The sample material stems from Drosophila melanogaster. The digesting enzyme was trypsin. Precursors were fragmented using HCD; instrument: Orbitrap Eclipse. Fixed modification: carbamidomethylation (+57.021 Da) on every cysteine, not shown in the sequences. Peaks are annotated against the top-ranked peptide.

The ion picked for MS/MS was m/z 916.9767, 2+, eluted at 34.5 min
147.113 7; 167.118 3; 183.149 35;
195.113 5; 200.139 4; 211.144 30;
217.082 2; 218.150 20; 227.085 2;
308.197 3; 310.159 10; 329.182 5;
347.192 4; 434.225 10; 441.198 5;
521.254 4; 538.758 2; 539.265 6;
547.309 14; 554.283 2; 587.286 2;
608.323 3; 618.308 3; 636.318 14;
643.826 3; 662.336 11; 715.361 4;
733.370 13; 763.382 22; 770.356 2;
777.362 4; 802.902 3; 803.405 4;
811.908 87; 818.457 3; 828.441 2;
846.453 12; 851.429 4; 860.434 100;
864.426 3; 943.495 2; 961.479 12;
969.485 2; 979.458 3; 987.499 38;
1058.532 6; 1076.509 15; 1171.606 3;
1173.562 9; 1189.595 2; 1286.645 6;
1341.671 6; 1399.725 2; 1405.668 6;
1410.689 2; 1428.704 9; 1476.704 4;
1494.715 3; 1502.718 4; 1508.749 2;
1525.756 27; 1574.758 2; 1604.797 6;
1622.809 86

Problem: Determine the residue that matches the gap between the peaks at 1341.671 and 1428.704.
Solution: Delta = 87.033; match: serine (S) (residue mass 87.032).

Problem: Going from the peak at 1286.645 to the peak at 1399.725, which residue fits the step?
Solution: The match is leucine or isoleucine (L/I): gap 113.080, residue mass 113.084.

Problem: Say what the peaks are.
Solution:
860.43 y14^2+
811.91 y13^2+
1622.81 y13
987.50 y9
183.15 a2
211.14 b2
1525.76 y12
763.38 y12^2+
218.15 y2
547.31 y5
636.32 PPSK(bio) internal
733.37 PPPSK(bio) internal
846.45 b6
662.34 y6
434.23 y4
1428.70 y11
147.11 y1
1604.80 y13-H2O
1286.65 b10
539.27 PSK(bio) internal
1341.67 y10
441.20 PLDD internal
329.18 y3-H2O
195.11 PP internal
347.19 y3
777.36 y7
521.25 PSK(bio)-H2O internal
200.14 y2-H2O
803.41 y13-H2O^2+ isotope
851.43 y14-H2O^2+
308.20 b3
818.46 a6
802.90 y13-H2O^2+
643.83 b10^2+
864.43 PSK(bio)PLD internal
167.12 PP-CO internal
217.08 SE internal
1410.69 y11-H2O
828.44 b6-H2O
1399.73 b11
554.28 PLDDL internal
969.49 y9-H2O

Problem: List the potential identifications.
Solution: IPPPSK(bio)PLDDLSEAK, 90%

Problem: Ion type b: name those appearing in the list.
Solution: b2, b3, b6, b10 and b11.

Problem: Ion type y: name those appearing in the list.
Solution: y1, y2, y3, y4, y5, y6, y7, y9, y10, y11, y12, y13 and y14.

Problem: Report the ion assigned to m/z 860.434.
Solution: Ion y14^2+ is the peak at m/z 860.434: the last 14 residues (PPPSKPLDDLSEAK), charge 2+.

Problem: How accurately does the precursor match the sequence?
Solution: The calculated value is m/z 916.9768, and the resulting error is -0.1 ppm.